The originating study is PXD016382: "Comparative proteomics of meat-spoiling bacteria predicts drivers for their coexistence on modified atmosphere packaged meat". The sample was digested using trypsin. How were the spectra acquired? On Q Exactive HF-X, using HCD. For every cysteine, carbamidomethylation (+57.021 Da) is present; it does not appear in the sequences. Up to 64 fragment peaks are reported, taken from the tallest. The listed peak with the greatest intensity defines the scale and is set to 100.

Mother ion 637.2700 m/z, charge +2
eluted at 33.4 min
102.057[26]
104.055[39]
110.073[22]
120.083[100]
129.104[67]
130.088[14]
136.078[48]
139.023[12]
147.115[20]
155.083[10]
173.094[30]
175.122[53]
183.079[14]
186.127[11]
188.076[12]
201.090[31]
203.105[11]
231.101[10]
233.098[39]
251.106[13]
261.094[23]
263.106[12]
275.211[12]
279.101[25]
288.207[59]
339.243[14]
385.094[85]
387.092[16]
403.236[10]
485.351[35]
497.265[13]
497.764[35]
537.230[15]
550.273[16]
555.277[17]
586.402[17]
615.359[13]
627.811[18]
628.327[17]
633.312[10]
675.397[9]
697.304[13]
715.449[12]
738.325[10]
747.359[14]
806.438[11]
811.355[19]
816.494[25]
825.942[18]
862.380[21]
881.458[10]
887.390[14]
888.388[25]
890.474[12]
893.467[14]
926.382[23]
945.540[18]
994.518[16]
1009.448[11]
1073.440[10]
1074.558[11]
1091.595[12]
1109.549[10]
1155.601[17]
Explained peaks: 175.122: y1 +R; 288.207: y2 +I; 403.236: y3 +D; 550.273: y4 +M(ox); 697.304: y5 +M(ox); 811.355: y6 +N; 926.382: y7 +D; 537.230: y8++ +F; 201.090: b2 +EA; 633.312: y5-CH4SO; 747.359: y6-CH4SO; 862.380: y7-CH4SO; 1009.448: y8-CH4SO; 183.079: b2-H2O; 102.057: a1; 173.094: a2; 104.055: imm(M); 120.083: imm(F)
Interpretation: EAFDNM(ox)M(ox)DIR
P(correct): 99%
Modifications: oxidation on M6 and oxidation on M7; Elemental formula: C51H80N14O20S2; Precursor mass error: +11.0 ppm; Explained intensity: 36%; Precursor neutral mass: 1272.525 Da; Order not shown by the fragments: E1-A2
Probable co-eluting peptide: MEGKYEVEETETPLKK, charge 3, m/z 637.66; its peaks: 147.115: y1; 261.094: b2; 275.211: y2; 485.351: y4; 586.402: y5; 715.449: y6; 738.325: b6; 816.494: y7; 945.540: y8